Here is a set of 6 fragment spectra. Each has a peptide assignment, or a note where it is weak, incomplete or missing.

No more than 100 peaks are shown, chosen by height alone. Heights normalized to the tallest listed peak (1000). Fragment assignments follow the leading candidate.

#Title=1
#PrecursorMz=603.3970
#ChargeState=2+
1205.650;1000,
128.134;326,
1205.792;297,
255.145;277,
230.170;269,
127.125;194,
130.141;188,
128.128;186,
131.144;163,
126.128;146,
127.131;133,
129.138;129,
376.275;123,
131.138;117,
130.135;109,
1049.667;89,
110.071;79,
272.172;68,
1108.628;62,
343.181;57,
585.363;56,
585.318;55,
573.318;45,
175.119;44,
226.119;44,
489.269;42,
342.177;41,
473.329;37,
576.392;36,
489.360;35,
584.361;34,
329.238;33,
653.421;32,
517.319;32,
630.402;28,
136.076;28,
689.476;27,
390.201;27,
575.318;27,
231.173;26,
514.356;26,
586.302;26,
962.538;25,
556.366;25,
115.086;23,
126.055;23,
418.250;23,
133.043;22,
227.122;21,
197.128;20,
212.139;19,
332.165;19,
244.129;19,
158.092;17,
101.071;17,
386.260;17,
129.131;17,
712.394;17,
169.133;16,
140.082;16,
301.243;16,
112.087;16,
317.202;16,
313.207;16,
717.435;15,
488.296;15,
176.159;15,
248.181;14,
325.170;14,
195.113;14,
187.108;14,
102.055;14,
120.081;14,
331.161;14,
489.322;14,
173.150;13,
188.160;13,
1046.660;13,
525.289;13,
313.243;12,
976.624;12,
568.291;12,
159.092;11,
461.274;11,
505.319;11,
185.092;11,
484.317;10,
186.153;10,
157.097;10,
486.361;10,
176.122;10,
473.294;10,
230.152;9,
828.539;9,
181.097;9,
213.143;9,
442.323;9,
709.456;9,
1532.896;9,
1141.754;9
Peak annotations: 376.275 y1; 489.360 y2; 576.392 y3; 689.476 y4; 317.202 b1; 418.250 b2; 517.319 b3; 630.402 b4; 717.435 b5; 386.260 y5-NH3 2+; 489.322 a3; 1205.792 p; 230.170 intact tag; 126.128 reporter; 127.125 reporter; 127.131 reporter; 128.128 reporter; 128.134 reporter; 129.131 reporter; 129.138 reporter; 130.135 reporter; 130.141 reporter; 131.138 reporter; 131.144 reporter; 231.173 intact tag M+1
Potential peptides: {"[+229.1629]-STVISLK[+229.1629]": "45%", "[+229.1629]-STVLSLK[+229.1629]": "45%"}

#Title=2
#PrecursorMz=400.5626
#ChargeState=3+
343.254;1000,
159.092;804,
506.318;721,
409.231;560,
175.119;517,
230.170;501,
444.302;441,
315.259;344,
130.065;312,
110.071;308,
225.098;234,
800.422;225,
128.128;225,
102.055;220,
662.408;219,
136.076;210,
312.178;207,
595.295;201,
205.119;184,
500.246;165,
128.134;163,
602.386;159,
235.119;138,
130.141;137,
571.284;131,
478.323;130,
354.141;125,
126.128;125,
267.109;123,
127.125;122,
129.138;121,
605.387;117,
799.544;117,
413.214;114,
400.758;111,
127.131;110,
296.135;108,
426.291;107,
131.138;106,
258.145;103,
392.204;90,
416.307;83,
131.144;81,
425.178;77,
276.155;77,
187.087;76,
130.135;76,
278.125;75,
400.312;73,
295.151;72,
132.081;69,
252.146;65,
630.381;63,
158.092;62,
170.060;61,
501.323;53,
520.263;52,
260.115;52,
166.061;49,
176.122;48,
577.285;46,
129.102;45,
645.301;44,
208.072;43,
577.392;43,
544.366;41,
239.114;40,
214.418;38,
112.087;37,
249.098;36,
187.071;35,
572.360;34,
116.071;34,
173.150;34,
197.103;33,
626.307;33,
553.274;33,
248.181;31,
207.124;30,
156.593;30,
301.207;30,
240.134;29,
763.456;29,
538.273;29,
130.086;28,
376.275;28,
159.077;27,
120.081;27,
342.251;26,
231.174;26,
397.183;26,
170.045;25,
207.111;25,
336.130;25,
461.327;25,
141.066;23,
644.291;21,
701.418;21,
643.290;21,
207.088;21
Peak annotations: 175.119 y1; 312.178 y2; 156.593 y2 2+; 409.231 y3; 205.119 y3 2+; 538.273 y4; 595.295 y5; 343.254 b1; 506.318 b2; 605.387 b3; 662.408 b4; 158.092 y1-NH3; 295.151 y2-NH3; 392.204 y3-NH3; 520.263 y4-H2O; 577.285 y5-H2O; 315.259 a1; 478.323 a2; 577.392 a3; 159.077 internal GE-CO; 187.071 internal GE; 207.124 internal PH-CO; 235.119 internal PH; 102.055 imm. E; 110.071 imm. H; 112.087 imm. R-NH3; 136.076 imm. Y; 230.170 intact tag; 126.128 reporter; 127.125 reporter; 127.131 reporter; 128.128 reporter; 128.134 reporter; 129.138 reporter; 130.135 reporter; 130.141 reporter; 131.138 reporter; 131.144 reporter; 176.122 y1 M+1; 231.174 intact tag M+1
Potential peptides: {"[+229.1629]-LYVGEPHR": "99%"}

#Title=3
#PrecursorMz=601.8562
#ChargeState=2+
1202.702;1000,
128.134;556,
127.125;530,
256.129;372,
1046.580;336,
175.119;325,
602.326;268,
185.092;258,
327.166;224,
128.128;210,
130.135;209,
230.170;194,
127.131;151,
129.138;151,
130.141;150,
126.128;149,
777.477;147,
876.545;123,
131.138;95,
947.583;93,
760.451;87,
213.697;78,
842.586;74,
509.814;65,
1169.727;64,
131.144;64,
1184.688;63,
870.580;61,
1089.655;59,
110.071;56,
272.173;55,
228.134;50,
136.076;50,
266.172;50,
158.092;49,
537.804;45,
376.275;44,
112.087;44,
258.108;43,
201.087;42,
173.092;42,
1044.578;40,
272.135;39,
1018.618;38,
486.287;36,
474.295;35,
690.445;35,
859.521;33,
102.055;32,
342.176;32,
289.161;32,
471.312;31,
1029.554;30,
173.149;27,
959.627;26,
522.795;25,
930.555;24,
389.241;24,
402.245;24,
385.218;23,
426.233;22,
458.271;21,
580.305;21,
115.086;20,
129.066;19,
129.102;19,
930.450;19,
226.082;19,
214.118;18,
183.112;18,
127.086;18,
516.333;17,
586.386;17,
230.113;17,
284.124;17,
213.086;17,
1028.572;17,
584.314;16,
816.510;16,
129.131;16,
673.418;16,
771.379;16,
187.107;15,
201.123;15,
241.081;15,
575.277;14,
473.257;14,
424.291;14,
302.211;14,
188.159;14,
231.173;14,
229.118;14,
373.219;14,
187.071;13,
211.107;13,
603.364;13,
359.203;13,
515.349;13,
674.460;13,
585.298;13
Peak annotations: 175.119 y1; 690.445 y4; 777.477 y5; 389.241 y5 2+; 876.545 y6; 947.583 y7; 474.295 y7 2+; 1018.618 y8; 509.814 y8 2+; 1089.655 y9; 185.092 b2; 256.129 b3; 327.166 b4; 426.233 b5; 158.092 y1-NH3; 515.349 y2-NH3; 586.386 y3-NH3; 673.418 y4-NH3; 760.451 y5-NH3; 859.521 y6-NH3; 930.555 y7-NH3; 228.134 a3; 1202.702 p; 214.118 internal AAA; 516.333 internal SAK[+229.1629]; 603.364 internal SSAK[+229.1629]; 112.087 imm. R-NH3; 230.170 intact tag; 126.128 reporter; 127.125 reporter; 127.131 reporter; 128.128 reporter; 128.134 reporter; 129.131 reporter; 129.138 reporter; 130.135 reporter; 130.141 reporter; 131.138 reporter; 131.144 reporter; 231.173 intact tag M+1
Potential peptides: {"[+42.0106]-AAAAVSSAK[+229.1629]R": "99%"}

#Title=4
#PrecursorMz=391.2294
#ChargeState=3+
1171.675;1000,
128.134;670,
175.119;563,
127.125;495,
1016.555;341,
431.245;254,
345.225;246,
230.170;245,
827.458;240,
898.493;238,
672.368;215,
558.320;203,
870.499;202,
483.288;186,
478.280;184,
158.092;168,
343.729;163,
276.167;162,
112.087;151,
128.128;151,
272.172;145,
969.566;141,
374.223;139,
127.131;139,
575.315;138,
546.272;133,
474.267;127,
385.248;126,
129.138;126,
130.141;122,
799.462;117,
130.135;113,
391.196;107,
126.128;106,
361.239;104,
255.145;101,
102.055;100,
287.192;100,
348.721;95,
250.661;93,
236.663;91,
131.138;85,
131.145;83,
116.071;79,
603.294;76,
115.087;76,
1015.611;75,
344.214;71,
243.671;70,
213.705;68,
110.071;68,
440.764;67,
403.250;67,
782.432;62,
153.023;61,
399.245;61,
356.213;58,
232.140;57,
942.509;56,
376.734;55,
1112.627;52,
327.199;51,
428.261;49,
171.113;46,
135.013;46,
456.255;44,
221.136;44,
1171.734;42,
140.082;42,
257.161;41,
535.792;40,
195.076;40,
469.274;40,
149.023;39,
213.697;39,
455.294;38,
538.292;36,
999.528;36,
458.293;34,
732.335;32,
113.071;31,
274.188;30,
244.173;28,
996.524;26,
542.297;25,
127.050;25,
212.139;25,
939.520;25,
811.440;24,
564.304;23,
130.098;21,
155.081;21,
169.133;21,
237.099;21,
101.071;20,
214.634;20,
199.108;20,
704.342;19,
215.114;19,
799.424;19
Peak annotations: 175.119 y1; 274.188 y2; 345.225 y3; 474.267 y4; 575.315 y5; 672.368 y6; 344.214 b1; 250.661 b2 2+; 827.458 b5; 898.493 b6; 158.092 y1-NH3; 257.161 y2-NH3; 456.255 y4-H2O; 811.440 y7-NH3; 483.288 b2-NH3; 799.462 a5; 870.499 a6; 1171.675 p; 102.055 imm. E; 112.087 imm. R-NH3; 230.170 intact tag; 126.128 reporter; 127.125 reporter; 127.131 reporter; 128.128 reporter; 128.134 reporter; 129.138 reporter; 130.135 reporter; 130.141 reporter; 131.138 reporter; 131.145 reporter
Potential peptides: {"[+229.1629]-NRPTEAVR": "99%"}

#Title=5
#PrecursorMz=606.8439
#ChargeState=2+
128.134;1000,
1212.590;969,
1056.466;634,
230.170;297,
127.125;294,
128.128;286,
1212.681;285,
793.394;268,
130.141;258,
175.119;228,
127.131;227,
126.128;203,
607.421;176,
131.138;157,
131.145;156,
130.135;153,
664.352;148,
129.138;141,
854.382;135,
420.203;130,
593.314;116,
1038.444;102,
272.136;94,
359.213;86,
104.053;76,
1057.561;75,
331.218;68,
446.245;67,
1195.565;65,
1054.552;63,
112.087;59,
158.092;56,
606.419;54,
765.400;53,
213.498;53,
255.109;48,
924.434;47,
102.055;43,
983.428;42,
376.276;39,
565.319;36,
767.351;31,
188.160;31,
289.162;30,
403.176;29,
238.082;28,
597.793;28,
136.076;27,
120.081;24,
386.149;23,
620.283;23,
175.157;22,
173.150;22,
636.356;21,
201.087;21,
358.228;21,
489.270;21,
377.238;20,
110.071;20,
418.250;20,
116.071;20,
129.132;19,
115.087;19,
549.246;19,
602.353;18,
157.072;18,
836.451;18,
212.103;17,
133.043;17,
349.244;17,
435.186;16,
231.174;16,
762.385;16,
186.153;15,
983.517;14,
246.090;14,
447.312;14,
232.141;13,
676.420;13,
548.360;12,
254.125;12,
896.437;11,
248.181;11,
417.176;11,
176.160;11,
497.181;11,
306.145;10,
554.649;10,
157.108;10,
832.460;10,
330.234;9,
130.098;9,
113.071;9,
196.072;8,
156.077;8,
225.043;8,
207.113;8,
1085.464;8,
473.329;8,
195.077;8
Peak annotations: 376.276 y1; 447.312 y2; 548.360 y3; 676.420 y5; 836.451 y6; 377.238 b1; 349.244 a1; 1212.681 p; 120.081 imm. F; 133.043 imm. C(cam); 230.170 intact tag; 126.128 reporter; 127.125 reporter; 127.131 reporter; 128.128 reporter; 128.134 reporter; 129.132 reporter; 129.138 reporter; 130.135 reporter; 130.141 reporter; 131.138 reporter; 131.145 reporter; 231.174 intact tag M+1
Potential peptides: {"[+229.1629]-FC[+57.0215]GATAK[+229.1629]": "90%"}

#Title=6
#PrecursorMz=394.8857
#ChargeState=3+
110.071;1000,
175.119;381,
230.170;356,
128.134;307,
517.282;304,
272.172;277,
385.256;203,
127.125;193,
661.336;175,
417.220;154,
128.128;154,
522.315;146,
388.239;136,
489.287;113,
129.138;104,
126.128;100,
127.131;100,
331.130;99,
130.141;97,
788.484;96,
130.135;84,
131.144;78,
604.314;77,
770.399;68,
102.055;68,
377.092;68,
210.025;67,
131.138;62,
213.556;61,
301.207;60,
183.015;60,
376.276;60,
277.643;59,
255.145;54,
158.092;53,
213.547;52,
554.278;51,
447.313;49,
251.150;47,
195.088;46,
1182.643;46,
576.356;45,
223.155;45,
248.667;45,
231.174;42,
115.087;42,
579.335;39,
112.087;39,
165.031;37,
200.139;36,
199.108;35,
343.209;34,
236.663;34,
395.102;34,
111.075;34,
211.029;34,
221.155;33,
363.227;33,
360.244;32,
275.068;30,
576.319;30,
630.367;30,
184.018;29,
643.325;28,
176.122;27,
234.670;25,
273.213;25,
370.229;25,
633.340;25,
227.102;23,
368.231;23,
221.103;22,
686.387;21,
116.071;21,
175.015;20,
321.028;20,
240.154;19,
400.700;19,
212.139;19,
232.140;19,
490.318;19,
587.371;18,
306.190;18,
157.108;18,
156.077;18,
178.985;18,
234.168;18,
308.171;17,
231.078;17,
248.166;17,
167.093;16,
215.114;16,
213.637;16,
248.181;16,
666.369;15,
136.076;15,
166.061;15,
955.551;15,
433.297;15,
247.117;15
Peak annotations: 175.119 y1; 272.172 y2; 385.256 y3; 522.315 y4; 579.335 y5; 666.369 y6; 301.207 b1; 388.239 b2; 517.282 b3; 604.314 b4; 661.336 b5; 157.108 y1-H2O; 158.092 y1-NH3; 255.145 y2-NH3; 368.231 y3-NH3; 370.229 b2-H2O; 643.325 b5-H2O; 273.213 a1; 360.244 a2; 489.287 a3; 576.319 a4; 633.340 a5; 1182.643 p; 167.093 internal GH-CO; 195.088 internal GH; 223.155 internal HL-CO; 251.150 internal HL; 308.171 internal GHL; 102.055 imm. E; 110.071 imm. H; 112.087 imm. R-NH3; 230.170 intact tag; 126.128 reporter; 127.125 reporter; 127.131 reporter; 128.128 reporter; 128.134 reporter; 129.138 reporter; 130.135 reporter; 130.141 reporter; 131.138 reporter; 131.144 reporter; 111.075 imm. H M+1; 176.122 y1 M+1; 231.174 intact tag M+1
Potential peptides: {"[+229.1629]-ASESGHLPR": "99%"}

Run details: Derived from Homo sapiens. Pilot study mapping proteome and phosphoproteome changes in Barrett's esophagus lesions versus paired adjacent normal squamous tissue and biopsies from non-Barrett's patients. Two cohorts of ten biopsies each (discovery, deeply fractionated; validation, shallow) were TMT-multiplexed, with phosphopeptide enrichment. The protease used was trypsin. Instrument | Q Exactive HF-X. Charge deconvolution was applied to those fragments whose charge was readable.